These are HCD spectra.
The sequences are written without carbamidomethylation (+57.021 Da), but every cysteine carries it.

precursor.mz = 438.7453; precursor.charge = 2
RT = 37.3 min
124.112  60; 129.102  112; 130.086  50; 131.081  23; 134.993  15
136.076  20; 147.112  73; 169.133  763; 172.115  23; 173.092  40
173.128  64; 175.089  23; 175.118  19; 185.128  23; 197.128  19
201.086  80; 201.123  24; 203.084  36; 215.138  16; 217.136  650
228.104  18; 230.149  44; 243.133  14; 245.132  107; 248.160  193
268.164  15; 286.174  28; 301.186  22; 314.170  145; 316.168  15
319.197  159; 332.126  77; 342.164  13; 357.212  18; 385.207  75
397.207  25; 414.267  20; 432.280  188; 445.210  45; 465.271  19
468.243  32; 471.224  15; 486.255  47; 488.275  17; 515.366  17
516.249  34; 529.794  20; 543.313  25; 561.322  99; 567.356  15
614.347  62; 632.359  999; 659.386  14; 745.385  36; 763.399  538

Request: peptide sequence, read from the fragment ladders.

The neutral mass of the precursor (m/z 438.7453, 2+) is 875.476 Da.

y fragments, read from the C-terminus, starting with one water and one proton (19.018):
y1 147.112: +128.094 = K
y2 248.160: +101.048 = T
y3 319.197: +71.037 = A
y4 432.280: +113.083 = L/I
y5 561.322: +129.042 = E
y6 632.359: +71.037 = A
y7 763.399: +131.040 = M
Spacing between the final y ion and MH+: 113.08 = L/I

Beginning at a proton (1.007), read the b ions from the N-terminus:
b2 245.132: +244.125 = maybe F + P, or L/I + M; order not shown
b3 316.168: +71.036 = A
b4 445.210: +129.042 = E

The peptide in the match is IMAELATK, at 875.479 Da by calculation. Telling L from I takes more than these masses.

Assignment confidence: almost certain, 99%
Fragment matches: 147.112 = y1, 248.160 = y2, 319.197 = y3, 432.280 = y4, 561.322 = y5, 632.359 = y6, 763.399 = y7, 245.132 = b2, 316.168 = b3, 445.210 = b4, 129.102 = y1-H2O, 130.086 = y1-NH3, 230.149 = y2-H2O, 301.186 = y3-H2O, 414.267 = y4-H2O, 543.313 = y5-H2O, 614.347 = y6-H2O, 745.385 = y7-H2O, 217.136 = a2, 173.092 = internal-AT, 175.089 = internal-MA-CO, 185.128 = internal-LA, 201.086 = internal-AE, 203.084 = internal-MA, 215.138 = internal-EL-CO, 243.133 = internal-EL, 268.164 = internal-LAT-H2O, 286.174 = internal-LAT, 314.170 = internal-AEL, 332.126 = internal-MAE, 385.207 = internal-AELA